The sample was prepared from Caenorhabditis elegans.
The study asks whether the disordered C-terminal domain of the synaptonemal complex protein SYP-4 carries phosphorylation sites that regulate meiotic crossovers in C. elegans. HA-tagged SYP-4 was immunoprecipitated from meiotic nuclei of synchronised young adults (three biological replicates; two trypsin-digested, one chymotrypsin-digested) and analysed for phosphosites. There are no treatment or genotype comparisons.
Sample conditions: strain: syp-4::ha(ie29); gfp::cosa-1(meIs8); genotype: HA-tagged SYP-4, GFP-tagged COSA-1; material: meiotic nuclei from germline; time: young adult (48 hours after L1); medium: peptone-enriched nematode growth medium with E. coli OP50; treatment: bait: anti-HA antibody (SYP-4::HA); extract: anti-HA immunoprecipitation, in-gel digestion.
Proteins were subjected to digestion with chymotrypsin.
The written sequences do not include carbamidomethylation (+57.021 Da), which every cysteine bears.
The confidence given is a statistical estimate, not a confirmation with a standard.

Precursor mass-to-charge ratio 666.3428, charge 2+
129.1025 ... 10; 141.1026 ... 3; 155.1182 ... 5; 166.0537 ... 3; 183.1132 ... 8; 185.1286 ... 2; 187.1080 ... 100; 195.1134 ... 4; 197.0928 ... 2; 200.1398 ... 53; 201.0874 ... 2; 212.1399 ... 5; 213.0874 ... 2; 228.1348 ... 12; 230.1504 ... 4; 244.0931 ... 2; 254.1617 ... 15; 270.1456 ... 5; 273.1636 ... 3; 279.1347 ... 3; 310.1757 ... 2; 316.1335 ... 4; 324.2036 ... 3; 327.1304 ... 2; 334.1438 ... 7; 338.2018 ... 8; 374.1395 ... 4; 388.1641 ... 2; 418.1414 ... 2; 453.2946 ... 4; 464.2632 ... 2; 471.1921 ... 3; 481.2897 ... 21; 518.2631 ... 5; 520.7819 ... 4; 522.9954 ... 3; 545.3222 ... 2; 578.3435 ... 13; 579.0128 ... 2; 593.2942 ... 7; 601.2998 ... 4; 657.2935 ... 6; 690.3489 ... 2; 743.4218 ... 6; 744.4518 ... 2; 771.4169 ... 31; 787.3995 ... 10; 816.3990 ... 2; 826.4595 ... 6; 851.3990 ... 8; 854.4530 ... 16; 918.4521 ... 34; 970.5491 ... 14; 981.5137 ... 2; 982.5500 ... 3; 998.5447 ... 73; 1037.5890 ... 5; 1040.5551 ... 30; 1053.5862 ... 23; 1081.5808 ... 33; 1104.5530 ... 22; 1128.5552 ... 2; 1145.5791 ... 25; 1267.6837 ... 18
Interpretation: NLPRPPPPEM(+15.99)PA
Estimated confidence: 0.99
Mods: oxidation on M10
Calculated mass: 1330.6704 Da
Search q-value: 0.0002
Cleavage: one end was not made by the enzyme
Order not shown by the fragments: N1-L2, P3-R4, P7-E9, P11-A12
Explained peaks: 187.1080: y2+, 334.1438: y3+, 657.2935: y6+, 851.3990: y8+, 1104.5530: y10+, 228.1348: b2+, 481.2897: b4+, 578.3435: b5+, 338.2018: b6++, 998.5447: b9+, 1145.5791: b10+, 270.1456: y3-CH4SO+, 316.1335: y3-H2O+, 593.2942: y6-CH4SO+, 690.3489: y7-CH4SO+, 787.3995: y8-CH4SO+, 1040.5551: y10-CH4SO+, 464.2632: b4-NH3+, 981.5137: b9-NH3+, 1081.5808: b10-CH4SO+, 1128.5552: b10-NH3+, 200.1398: a2+, 453.2946: a4+, 970.5491: a9+, 195.1134: internal-PP, 254.1617: internal-PR, 374.1395: internal-PEM(+15.99), 471.1921: internal-PPEM(+15.99), 518.2631: internal-PPPPE, 545.3222: internal-PRPPP